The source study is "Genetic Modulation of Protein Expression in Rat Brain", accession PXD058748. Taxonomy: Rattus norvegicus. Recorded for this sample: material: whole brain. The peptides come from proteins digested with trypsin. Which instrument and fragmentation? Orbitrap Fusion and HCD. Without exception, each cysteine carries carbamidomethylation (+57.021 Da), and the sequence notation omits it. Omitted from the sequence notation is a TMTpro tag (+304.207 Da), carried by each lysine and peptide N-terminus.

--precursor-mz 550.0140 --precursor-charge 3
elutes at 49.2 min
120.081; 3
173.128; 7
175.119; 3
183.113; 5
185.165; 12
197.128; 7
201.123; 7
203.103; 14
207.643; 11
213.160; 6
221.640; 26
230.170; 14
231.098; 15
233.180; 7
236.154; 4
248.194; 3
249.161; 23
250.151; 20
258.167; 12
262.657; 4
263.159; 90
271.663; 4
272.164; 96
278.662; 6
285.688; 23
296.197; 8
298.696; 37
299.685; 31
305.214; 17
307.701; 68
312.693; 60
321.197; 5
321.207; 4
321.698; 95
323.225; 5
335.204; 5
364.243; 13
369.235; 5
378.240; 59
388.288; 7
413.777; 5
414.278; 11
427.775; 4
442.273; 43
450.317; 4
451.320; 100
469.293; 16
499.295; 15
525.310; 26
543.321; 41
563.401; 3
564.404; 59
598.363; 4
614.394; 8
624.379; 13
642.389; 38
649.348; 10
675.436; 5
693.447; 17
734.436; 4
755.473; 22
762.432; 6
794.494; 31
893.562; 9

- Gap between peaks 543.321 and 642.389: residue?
  The residue mass of valine (V) is 99.068, which matches the gap of 99.068.

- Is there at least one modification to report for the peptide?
  None to report.

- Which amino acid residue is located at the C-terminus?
  Lysine [K].

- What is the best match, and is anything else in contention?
  HTVLVTELK (prob. 99%)

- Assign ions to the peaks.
  - int(TV-CO), 173.128
- int(TV-H2O), 183.113
- int(VL-CO), 185.165
- int(TV), 201.123
- int(TE-CO), 203.103
- int(VL), 213.160
- b1^2, 221.640
- int(TE), 231.098
- b2-H2O^2, 263.159
- b2^2, 272.164
- whole tag, 305.214
- b3-H2O^2, 312.693
- b3^2, 321.698
- b4-H2O^2, 369.235
- b4^2, 378.240
- a1, 414.278
- b5^2, 427.775
- b1, 442.273
- y1, 451.320
- b6-H2O^2, 469.293
- b2-H2O, 525.310
- b2, 543.321
- y2, 564.404
- a3, 614.394
- b3-H2O, 624.379
- b3, 642.389
- y3-H2O, 675.436
- y3, 693.447
- b4, 755.473
- y4, 794.494
- y5, 893.562

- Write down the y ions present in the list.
  y1, y2, y3, y4 and y5.